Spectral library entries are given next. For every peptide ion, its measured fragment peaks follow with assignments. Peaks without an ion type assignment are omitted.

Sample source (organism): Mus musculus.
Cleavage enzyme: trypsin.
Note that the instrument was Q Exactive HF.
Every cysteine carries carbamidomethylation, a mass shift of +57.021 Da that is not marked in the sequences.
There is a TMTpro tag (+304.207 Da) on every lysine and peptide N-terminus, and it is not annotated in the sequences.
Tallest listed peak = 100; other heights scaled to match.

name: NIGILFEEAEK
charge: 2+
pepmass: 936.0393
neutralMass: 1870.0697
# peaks
120.081  27 [immonium F]
305.214  62 [tag ion]
391.262  14 [a1]
419.257  91 [b1]
451.320  100 [y1]
504.346  25 [a2]
532.341  34 [b2]
580.363  22 [y2]
589.363  60 [b3]
651.399  29 [y3]
674.452  25 [a4]
702.447  60 [b4]
718.405  12 [y10-NH3++]
780.444  19 [y4]
815.531  35 [b5]
909.485  9 [y5]
962.599  15 [b6]
1056.555  17 [y6]
1091.641  13 [b7]
1169.639  10 [y7]
1220.681  12 [b8]
1420.764  7 [b10]
END
How sure: high, 99%